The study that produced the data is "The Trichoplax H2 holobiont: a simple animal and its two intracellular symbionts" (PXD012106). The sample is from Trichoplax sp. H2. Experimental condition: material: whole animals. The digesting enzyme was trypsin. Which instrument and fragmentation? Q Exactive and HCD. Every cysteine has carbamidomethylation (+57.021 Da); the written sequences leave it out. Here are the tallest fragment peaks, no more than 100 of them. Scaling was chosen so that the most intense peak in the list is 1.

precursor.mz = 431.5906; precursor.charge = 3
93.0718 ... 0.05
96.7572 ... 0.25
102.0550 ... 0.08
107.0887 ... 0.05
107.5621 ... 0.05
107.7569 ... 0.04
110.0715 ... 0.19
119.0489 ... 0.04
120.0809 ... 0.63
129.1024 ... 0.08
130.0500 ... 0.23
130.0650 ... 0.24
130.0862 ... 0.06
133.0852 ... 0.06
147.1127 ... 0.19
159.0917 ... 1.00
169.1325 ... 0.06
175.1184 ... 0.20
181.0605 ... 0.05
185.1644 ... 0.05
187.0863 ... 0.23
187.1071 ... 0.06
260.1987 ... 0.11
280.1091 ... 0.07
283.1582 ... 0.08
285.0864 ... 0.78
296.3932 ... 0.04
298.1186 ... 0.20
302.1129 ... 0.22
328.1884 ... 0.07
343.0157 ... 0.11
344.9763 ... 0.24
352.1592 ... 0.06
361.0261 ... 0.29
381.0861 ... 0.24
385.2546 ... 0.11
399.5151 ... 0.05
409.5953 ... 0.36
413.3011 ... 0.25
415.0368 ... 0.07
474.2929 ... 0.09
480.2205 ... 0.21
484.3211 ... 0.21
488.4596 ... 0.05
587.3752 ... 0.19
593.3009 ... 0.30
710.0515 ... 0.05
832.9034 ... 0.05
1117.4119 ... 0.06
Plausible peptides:
- DVHQLLLDVIK: 99%
Elemental formula: C59H101N15O17; Share of listed intensity explained: 18%; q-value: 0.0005; Protein: NADPH--cytochrome P450 reductase (TRIADDRAFT_63169, B3RJK4); Observed mass: 1291.750 Da; Residues the ladder does not order: D1-H3, D8-V9
Peak labels: 110.0715 is immonium H, 129.1024 is y1-H2O, 130.0862 is y1-NH3, 147.1127 is y1, 187.1071 is a2, 260.1987 is y2, 352.1592 is b3, 474.2929 is y4, 480.2205 is b4, 587.3752 is y5, 593.3009 is b5